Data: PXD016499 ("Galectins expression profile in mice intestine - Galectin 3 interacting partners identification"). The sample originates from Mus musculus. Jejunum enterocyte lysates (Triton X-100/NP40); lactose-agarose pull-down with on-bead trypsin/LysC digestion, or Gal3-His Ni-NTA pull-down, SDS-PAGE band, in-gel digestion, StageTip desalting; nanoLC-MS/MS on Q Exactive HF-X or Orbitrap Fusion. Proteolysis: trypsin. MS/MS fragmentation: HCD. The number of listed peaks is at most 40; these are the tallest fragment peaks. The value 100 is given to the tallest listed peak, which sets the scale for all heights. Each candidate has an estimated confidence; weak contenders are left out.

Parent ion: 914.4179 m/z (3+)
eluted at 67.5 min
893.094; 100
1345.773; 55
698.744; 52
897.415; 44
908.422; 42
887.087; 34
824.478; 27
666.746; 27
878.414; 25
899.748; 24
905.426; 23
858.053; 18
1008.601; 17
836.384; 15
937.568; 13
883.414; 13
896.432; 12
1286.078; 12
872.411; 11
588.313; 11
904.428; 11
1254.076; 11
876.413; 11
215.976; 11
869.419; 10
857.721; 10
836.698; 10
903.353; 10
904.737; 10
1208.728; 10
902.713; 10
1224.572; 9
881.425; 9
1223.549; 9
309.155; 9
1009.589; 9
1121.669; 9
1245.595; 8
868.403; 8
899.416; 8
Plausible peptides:
#1 AVSGGYSC[Carbamidomethyl]VTM[Oxidation]GGDHSLAIGTIIGHAR, carrying a calcium ion in place of two protons (+37.947 Da) at an undetermined site 0.40
Precursor neutral mass: 2740.232 Da
Peaks accounted for: 824.478 = y8, 857.721 = y25^3+, 858.053 = y25^3+ isotope, 893.094 = precursor-64^3+, 908.422 = precursor-18^3+, 937.568 = y9, 1008.601 = y10, 1121.669 = y11, 1208.728 = y12, 1254.076 = y25-64^2+, 1286.078 = y25^2+, 1345.773 = y13